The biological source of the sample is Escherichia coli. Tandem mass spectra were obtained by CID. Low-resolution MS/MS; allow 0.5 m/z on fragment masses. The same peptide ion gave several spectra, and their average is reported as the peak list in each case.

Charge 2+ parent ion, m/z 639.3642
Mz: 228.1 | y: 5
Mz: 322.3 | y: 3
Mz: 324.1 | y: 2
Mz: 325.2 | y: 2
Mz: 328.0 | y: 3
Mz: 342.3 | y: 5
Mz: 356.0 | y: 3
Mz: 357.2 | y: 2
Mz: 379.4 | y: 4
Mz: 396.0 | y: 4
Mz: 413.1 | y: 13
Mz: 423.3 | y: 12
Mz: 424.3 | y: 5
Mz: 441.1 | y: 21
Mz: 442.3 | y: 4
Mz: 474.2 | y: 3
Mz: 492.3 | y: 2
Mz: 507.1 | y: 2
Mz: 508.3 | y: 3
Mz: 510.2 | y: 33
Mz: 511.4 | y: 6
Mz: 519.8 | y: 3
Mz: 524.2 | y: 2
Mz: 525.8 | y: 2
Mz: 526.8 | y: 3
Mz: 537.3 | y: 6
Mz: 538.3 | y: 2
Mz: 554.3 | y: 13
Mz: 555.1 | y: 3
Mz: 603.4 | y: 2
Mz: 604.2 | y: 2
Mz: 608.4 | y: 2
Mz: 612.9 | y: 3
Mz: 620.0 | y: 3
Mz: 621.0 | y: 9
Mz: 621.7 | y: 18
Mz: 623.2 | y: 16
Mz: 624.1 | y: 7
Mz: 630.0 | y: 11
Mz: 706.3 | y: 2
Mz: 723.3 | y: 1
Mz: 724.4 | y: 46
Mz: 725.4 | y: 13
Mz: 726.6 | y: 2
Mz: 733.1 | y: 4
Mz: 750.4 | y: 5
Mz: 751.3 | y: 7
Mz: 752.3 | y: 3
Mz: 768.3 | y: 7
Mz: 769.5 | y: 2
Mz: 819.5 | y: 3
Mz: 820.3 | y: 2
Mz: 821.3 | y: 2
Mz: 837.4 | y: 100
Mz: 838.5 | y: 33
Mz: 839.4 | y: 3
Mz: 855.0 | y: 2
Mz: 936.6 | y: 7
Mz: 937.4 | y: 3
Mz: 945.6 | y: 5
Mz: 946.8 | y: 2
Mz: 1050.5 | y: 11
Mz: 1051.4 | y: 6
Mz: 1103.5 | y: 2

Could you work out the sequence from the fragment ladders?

At charge 2+, a precursor m/z of 639.3642 gives a neutral mass of 1276.714 Da.

For the y series, read from the C-terminus and start from water plus a proton (19.018):
y2 322.3: +303.3 = perhaps F + R, or M(+15.99) + R (order unknown)
y4 510.2: +187.9 = perhaps G + M, or S + T (order unknown)
y5 623.2: +113.0 = L/I
y6 724.4: +101.2 = T
y7 837.4: +113.0 = L/I
y8 936.6: +99.2 = V
y9 1050.5: +113.9 = N
MH+ - last y ion: 227.2 = perhaps A + R, or K/Q + V, or L/I + N (order unknown)

Series: b; read from: N-terminus; start: a proton (1.007):
b2 228.1: +227.1 = perhaps A + R, or K/Q + V, or L/I + N (order unknown)
b3 342.3: +114.2 = N
b4 441.1: +98.8 = V
b5 554.3: +113.2 = L/I
b7 768.3: +214.0 = perhaps D + V, or L/I + T (order unknown)
b ion 1103.5: +335.2 = an open gap
Subtract the last b ion from the whole peptide (MH+, less water): 156.2 = R

The complement of y 322.3 lies 147.1 from b 1103.5: F

From these steps alone: (227.1 Da)NVLTL(187.9 Da)FR. Any L could be I.

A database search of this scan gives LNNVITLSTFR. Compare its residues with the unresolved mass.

- LN: calculated 227.127, observed 227.1
- ST: calculated 188.080, observed 187.9
The peptide's calculated mass is 1276.714 Da.

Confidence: 99%
Ions assigned: b2 (228.1), y2 (322.3), b3 (342.3), a4 (413.1), y3 or b4-18 (423.3), b4 (441.1), b4+i (442.3), y4 (510.2), y4+i (511.4), y9^2 (525.8), b5-17 (537.3), b5-17+i (538.3), b5 (554.3), y5 (623.2), y5+i (624.1), p-18^2 (630.0), y6 (724.4), y6+i (725.4), b7-18 (750.4), b7-17 (751.3), b7-17+i (752.3), b7 (768.3), y7-18 (819.5), y7 (837.4), y7+i (838.5), y8 (936.6), y8+i (937.4), y9 (1050.5), y9+i (1051.4), b10 (1103.5)